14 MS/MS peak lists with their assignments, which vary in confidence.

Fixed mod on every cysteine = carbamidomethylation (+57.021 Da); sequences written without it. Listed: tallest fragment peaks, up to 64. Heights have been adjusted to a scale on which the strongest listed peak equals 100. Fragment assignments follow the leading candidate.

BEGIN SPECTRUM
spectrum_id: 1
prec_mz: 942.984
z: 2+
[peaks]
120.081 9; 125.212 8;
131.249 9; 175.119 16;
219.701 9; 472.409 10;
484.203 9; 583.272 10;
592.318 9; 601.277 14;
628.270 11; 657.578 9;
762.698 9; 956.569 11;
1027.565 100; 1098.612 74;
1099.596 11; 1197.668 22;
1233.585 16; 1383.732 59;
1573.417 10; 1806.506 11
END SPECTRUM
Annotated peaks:
175.119 y1
1027.565 y9
1098.612 y10
1197.668 y11
484.203 b5-H2O
Call: EGDTVWVAPLNGLWATR
How sure: fairly high, 90%
Runners-up: none close
Formula: C86H129N23O25; Explained intensity: 50%; Bond coverage: 4 of 16; Taxon: Trypanosoma brucei; Residues the ladder does not order: E1-W6, P9-T16

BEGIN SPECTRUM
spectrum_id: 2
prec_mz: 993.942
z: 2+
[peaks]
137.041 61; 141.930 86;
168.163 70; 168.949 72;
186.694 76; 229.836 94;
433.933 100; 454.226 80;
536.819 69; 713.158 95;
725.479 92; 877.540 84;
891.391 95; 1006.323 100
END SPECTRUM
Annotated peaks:
891.391 y7
454.226 b3
Call: (pyro)-QRWQKQEEQCQGQDR
How sure: low, 60%
Runners-up: none close

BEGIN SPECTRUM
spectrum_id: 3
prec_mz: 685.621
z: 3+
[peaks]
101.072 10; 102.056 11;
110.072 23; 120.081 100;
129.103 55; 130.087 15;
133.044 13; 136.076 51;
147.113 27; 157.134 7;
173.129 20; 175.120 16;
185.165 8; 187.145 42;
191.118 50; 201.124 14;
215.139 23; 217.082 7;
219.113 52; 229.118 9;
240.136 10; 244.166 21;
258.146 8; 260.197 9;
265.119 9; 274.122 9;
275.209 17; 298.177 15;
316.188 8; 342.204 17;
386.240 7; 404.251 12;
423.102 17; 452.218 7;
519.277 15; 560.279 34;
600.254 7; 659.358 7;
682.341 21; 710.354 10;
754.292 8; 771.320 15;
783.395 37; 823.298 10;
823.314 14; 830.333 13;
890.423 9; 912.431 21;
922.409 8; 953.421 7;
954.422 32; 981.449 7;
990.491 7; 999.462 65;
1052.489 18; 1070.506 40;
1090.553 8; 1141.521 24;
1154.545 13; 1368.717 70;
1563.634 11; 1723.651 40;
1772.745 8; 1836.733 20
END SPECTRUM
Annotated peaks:
147.113 y1
275.209 y2
404.251 y3
519.277 y4
682.341 y5
783.395 y6
912.431 y7
999.462 y8
1070.506 y9
1563.634 y13
1723.651 y14
1836.733 y15
219.113 b2
754.292 b6
129.103 y1-H2O
130.087 y1-NH3
386.240 y3-H2O
981.449 y8-H2O
1052.489 y9-H2O
1772.745 y15-CH4SO
191.118 a2
217.082 int(SE)
240.136 int(EK-H2O)
258.146 int(EK)
265.119 int(TY)
274.122 int(IC)
423.102 int(CM(ox)D)
102.056 Imm-E
120.081 Imm-F
133.044 Imm-C(cam)
136.076 Imm-Y
Call: FAICM(ox)DCAASETYDEKK
How sure: high, 99%
Runners-up: none close
Formula: C85H131N21O32S3; Explained intensity: 59%; Bond coverage: 13 of 16; Taxon: Trypanosoma brucei; Residues the ladder does not order: F1-A2, M5-D6, C7-A8

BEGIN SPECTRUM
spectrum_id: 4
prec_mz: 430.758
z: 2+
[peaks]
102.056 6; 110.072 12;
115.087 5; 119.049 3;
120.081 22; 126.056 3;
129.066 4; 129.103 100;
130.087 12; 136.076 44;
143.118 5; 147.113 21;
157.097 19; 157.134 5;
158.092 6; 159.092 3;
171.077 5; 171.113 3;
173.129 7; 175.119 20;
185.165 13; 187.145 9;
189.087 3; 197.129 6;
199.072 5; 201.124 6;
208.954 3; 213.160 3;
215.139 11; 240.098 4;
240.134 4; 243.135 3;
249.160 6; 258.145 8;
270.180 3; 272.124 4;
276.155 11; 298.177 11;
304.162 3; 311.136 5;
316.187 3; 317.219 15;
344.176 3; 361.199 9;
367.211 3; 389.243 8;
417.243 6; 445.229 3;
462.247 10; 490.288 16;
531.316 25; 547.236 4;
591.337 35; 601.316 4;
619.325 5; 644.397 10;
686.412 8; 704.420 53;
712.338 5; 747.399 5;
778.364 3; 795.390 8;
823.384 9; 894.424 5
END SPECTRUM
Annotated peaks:
147.113 y1
276.155 y2
389.243 y3
490.288 y4
591.337 y5
704.420 y6
157.097 b2
270.180 b3
130.087 y1-NH3
258.145 y2-H2O
686.412 y6-H2O
129.103 a2
185.165 int(VL-CO)
187.145 int(LT-CO)
197.129 int(LT-H2O)
213.160 int(VL)
215.139 int(LT)
243.135 int(LE)
298.177 int(LTT-H2O)
316.187 int(LTT)
445.229 int(TTLE)
102.056 Imm-E
Call: GVLTTLEK
How sure: high, 99%
Runners-up: none close
Formula: C38H69N9O13; Explained intensity: 53%; Bond coverage: 6 of 7; Taxon: Trypanosoma brucei; Residues the ladder does not order: G1-V2

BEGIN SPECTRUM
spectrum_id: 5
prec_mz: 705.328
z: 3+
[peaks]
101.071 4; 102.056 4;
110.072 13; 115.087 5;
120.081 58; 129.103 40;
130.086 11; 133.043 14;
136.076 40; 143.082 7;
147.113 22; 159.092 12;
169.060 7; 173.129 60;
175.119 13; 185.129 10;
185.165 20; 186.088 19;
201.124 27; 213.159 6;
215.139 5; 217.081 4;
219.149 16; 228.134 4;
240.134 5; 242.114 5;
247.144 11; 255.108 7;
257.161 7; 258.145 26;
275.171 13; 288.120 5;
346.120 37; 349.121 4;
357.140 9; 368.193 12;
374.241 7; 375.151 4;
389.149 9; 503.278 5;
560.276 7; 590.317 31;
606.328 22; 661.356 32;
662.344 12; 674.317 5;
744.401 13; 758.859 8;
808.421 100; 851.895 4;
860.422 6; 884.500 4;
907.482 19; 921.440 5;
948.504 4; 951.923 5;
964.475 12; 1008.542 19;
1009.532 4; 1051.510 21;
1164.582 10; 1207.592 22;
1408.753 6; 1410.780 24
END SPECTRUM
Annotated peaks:
147.113 y1
275.171 y2
374.241 y3
503.278 y4
590.317 y5
661.356 y6
808.421 y7
907.482 y8
1008.542 y9
186.088 b2
346.120 b3
129.103 y1-H2O
130.086 y1-NH3
257.161 y2-H2O
258.145 y2-NH3
169.060 b2-NH3
173.129 int(TV-CO)
201.124 int(TV)
217.081 int(SE)
219.149 int(VF-CO)
228.134 int(VQ)
247.144 int(VF)
288.120 int(TAD)
375.151 int(DSTA)
389.149 int(CID)
101.071 Imm-Q
102.056 Imm-E
120.081 Imm-F
133.043 Imm-C(cam)
Call: ANCIDSTADSATVFASEVQK
How sure: high, 99%
Runners-up: none close
Formula: C87H140N24O35S; Explained intensity: 62%; Bond coverage: 11 of 19; Residues the ladder does not order: A1-N2, I4-A11

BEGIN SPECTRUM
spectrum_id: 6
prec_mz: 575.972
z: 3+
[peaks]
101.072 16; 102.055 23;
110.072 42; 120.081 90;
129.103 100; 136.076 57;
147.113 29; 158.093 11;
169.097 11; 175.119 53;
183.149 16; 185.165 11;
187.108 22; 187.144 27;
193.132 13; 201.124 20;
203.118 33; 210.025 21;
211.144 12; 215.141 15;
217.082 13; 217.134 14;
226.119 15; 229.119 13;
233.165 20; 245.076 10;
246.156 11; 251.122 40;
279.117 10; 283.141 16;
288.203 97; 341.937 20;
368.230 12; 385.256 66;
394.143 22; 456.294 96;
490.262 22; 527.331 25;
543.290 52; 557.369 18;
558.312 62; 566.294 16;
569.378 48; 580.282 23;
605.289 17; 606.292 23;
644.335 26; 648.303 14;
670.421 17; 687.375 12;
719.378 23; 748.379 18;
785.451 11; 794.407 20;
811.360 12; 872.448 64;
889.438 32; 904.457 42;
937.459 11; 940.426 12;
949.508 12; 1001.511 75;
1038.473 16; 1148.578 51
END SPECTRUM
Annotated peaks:
175.119 y1
288.203 y2
385.256 y3
193.132 y3²⁺
456.294 y4
569.378 y5
670.421 y6
785.451 y7
158.093 y1-NH3
368.230 y3-NH3
566.294 b5-H2O
794.407 b7-H2O
1038.473 b9-H2O
102.055 a1
101.072 Imm-Q
Call: ETKPQLDEDTLAPLR
How sure: high, 99%
Runners-up: none close
Formula: C74H124N20O27; Explained intensity: 27%; Bond coverage: 7 of 14; Taxon: Trypanosoma brucei; Residues the ladder does not order: E1-E8

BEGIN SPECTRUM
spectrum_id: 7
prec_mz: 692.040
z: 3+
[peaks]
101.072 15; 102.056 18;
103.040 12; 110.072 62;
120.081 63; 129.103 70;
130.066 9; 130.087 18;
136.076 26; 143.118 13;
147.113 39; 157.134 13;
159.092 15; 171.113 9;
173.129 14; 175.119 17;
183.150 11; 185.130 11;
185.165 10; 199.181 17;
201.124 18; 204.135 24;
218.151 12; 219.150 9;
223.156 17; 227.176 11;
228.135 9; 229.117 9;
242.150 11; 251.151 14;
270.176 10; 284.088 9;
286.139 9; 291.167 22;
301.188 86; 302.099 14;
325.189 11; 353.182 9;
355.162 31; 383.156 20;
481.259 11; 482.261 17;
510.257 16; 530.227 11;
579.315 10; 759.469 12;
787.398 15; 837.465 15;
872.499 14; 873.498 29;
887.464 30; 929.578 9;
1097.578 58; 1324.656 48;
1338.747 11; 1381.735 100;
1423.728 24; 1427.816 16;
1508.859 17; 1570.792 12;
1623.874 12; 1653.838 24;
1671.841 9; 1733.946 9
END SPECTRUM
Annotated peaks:
147.113 y1
218.151 y2
1427.816 y13
302.099 b3
129.103 y1-H2O
130.087 y1-NH3
201.124 y2-NH3
284.088 b3-H2O
383.156 b4-H2O
530.227 b5-H2O
102.056 a1
101.072 Imm-Q
120.081 Imm-F
Call: EGDVFVIGLKQDDVEVIAK
How sure: fairly high, 90%
Runners-up: none close
Formula: C93H152N22O31; Explained intensity: 24%; Bond coverage: 4 of 18; Residues the ladder does not order: E1-D3, V4-V6, I7-I17

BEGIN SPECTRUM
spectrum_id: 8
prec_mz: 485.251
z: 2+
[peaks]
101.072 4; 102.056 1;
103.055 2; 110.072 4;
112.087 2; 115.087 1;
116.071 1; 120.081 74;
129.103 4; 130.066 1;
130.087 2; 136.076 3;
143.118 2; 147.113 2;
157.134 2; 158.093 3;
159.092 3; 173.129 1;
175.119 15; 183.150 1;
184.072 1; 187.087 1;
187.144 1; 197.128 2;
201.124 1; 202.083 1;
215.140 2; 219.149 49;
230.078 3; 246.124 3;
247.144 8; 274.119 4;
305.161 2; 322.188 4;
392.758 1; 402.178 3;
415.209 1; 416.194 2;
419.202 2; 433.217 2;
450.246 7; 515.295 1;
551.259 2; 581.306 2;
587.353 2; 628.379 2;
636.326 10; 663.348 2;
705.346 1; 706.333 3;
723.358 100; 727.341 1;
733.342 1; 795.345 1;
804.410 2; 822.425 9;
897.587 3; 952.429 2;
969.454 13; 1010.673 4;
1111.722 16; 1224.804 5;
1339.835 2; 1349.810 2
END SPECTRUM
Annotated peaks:
175.119 y1
322.188 y2
450.246 y3
636.326 y4
723.358 y5
822.425 y6
247.144 b2
158.093 y1-NH3
305.161 y2-NH3
433.217 y3-NH3
705.346 y5-H2O
706.333 y5-NH3
804.410 y6-H2O
219.149 a2
246.124 int(SW-CO)
274.119 int(SW)
402.178 int(SWQ)
101.072 Imm-Q
112.087 Imm-R-NH3
120.081 Imm-F
159.092 Imm-W
Call: FVSWQFR
How sure: high, 99%
Runners-up: none close
Formula: C48H64N12O10; Explained intensity: 74%; Bond coverage: 6 of 6; Taxon: Trypanosoma brucei; Residues the ladder does not order: none

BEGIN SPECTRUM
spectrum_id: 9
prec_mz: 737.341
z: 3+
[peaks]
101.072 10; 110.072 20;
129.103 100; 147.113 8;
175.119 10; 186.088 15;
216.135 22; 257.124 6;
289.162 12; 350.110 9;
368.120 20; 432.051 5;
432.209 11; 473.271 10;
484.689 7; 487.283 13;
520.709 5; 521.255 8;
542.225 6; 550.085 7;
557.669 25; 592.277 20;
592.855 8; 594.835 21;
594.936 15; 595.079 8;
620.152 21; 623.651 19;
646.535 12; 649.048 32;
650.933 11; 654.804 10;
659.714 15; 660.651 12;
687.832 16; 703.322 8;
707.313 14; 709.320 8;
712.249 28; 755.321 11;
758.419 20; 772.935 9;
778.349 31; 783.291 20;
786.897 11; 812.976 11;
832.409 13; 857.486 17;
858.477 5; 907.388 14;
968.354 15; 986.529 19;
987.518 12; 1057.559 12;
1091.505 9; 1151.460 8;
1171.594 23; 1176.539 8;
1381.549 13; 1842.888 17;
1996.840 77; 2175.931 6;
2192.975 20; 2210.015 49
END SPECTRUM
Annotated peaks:
147.113 y1
473.271 y4
758.419 y6
857.486 y7
986.529 y8
1057.559 y9
1171.594 y10
1842.888 y18
660.651 y19³⁺
368.120 b3
712.249 b7
783.291 b8
968.354 b10
484.689 b10²⁺
129.103 y1-H2O
350.110 b3-H2O
2210.015 precursor
257.124 int(AGQ)
101.072 Imm-Q
110.072 Imm-H
Call: DDHGSAEAGQANAEVERPQTK
How sure: high, 99%
Runners-up: none close
Formula: C88H140N30O37; Explained intensity: 40%; Bond coverage: 12 of 20; Taxon: Trypanosoma brucei; Residues the ladder does not order: G4-E7, G9-Q10, E16-R17, P18-T20

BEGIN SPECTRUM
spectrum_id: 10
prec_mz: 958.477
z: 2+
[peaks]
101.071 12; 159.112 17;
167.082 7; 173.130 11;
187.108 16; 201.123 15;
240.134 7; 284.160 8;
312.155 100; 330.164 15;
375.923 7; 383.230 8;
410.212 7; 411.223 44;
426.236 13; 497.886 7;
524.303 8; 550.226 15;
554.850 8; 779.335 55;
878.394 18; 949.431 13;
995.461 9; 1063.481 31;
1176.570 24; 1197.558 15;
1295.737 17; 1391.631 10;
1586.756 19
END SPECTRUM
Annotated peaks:
550.226 y4
779.335 y6
878.394 y7
949.431 y8
1063.481 y9
1176.570 y10
1586.756 y14
330.164 b3
312.155 b3-H2O
173.130 int(SI-CO)
201.123 int(SI)
411.223 int(PVDV)
524.303 int(PVDVL)
101.071 Imm-Q
Call: (ac)-SSIPVDVLNAVTQCNEK
How sure: fairly high, 90%
Runners-up: none close
Formula: C80H134N22O30S; Explained intensity: 71%; Bond coverage: 7 of 16; Taxon: Trypanosoma brucei; Residues the ladder does not order: S1-I3, P4-V7, T12-Q13, C14-K17

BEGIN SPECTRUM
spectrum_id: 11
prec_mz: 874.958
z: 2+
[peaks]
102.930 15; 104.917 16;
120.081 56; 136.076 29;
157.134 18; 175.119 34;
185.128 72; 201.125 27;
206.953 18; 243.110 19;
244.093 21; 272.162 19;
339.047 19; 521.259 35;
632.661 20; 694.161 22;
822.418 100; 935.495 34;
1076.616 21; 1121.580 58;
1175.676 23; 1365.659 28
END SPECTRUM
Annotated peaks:
521.259 y5
822.418 y8
935.495 y9
1121.580 y10
185.128 b2
272.162 b3
157.134 a2
201.125 int(LS)
244.093 int(NE)
Call: ALSINEWLSTISADTK
How sure: fairly high, 90%
Runners-up: none close
Formula: C77H125N19O27; Explained intensity: 55%; Bond coverage: 6 of 15; Taxon: Trypanosoma brucei; Residues the ladder does not order: A1-L2, I4-E6, S9-I11, S12-K16

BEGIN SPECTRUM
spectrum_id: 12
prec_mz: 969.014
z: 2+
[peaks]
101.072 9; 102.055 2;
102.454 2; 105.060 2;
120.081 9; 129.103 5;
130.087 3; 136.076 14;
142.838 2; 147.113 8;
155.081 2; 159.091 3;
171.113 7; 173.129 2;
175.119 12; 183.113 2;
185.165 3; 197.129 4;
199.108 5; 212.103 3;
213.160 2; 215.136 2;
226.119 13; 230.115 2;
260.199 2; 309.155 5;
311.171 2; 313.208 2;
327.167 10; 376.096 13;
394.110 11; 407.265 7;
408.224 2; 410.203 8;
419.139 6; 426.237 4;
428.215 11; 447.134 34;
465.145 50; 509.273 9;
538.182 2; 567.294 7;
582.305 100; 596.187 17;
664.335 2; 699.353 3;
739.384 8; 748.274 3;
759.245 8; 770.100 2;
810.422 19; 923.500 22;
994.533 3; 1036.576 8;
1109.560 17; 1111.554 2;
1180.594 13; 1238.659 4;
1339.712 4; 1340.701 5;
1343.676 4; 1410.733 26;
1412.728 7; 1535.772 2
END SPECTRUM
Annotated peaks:
175.119 y1
582.305 y4
810.422 y6
923.500 y7
1036.576 y8
1238.659 y10
1339.712 y11
1410.733 y12
199.108 b2
327.167 b3
428.215 b4
309.155 b3-H2O
410.203 b4-H2O
509.273 b5-H2O
171.113 a2
212.103 int(QT-H2O)
226.119 int(PQ)
230.115 int(QT)
426.237 int(PQTV)
101.072 Imm-Q
120.081 Imm-F
136.076 Imm-Y
Call: TPQTVATAMLLLDPFYR
How sure: high, 99%
Runners-up: none close
Formula: C89H141N21O25S; Explained intensity: 52%; Bond coverage: 11 of 16; Taxon: Trypanosoma brucei; Residues the ladder does not order: T1-P2, A8-M9, L12-D13, P14-Y16

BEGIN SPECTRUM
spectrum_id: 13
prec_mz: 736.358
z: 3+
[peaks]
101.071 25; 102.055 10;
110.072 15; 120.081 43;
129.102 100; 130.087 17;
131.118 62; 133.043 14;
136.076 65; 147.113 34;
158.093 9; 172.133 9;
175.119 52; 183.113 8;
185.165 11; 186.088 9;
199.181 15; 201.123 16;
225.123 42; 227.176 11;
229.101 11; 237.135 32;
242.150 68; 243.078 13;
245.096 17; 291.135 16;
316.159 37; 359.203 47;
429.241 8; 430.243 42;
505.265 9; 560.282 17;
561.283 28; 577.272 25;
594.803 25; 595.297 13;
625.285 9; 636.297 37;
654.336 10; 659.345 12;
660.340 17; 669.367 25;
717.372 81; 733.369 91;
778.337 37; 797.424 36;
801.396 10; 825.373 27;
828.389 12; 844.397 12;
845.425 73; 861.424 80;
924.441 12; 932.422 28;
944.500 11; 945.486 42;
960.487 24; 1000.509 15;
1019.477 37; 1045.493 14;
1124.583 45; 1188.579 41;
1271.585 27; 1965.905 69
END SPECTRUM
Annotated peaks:
175.119 y1
359.203 y3
430.243 y4
577.272 y5
733.369 y7
861.424 y8
960.487 y9
1188.579 y11
594.803 y11²⁺
1965.905 y19
242.150 b2
1019.477 b10
158.093 y1-NH3
669.367 y7-CH4SO
797.424 y8-CH4SO
844.397 y8-NH3
1124.583 y11-CH4SO
225.123 b2-NH3
101.071 Imm-Q
102.055 Imm-E
120.081 Imm-F
Call: LQGGSDKEGFPMVQGVM(ox)APSR
How sure: low, 60%
Runners-up: LQGGSDKEGFPM(ox)VQGVMAPSR - very low, 25%
The fragments leave the site open.
Taxon: Trypanosoma brucei

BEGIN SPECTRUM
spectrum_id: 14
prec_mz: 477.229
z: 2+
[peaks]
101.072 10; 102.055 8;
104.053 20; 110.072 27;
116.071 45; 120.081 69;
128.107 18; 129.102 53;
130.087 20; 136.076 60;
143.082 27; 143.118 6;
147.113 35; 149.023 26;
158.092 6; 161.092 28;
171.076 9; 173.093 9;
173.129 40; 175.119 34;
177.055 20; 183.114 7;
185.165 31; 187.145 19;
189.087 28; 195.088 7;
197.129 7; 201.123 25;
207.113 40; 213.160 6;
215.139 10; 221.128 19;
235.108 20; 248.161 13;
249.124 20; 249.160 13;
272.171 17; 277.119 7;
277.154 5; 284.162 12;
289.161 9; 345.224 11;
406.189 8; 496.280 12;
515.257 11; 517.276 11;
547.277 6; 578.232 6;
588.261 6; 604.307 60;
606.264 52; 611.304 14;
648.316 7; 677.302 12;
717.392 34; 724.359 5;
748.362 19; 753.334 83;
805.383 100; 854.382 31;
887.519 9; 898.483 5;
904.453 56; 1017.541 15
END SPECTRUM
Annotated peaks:
175.119 y1
406.189 y3
606.264 y5
753.334 y6
854.382 y7
201.123 b2
158.092 y1-NH3
588.261 y5-H2O
183.114 b2-H2O
173.129 a2
102.055 Imm-E
120.081 Imm-F
Call: VTFEACAR
How sure: high, 99%
Runners-up: none close
Formula: C40H64N12O13S; Explained intensity: 25%; Bond coverage: 5 of 7; Taxon: Trypanosoma brucei; Residues the ladder does not order: E4-A5, C6-A7

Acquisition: Sampled organism(s): Trypanosoma brucei. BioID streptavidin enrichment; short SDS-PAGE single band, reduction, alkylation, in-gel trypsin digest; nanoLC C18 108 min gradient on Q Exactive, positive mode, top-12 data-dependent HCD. Proteolysis: trypsin. The peptides were measured on Q Exactive. Charge deconvolution was applied to those fragments whose charge was readable.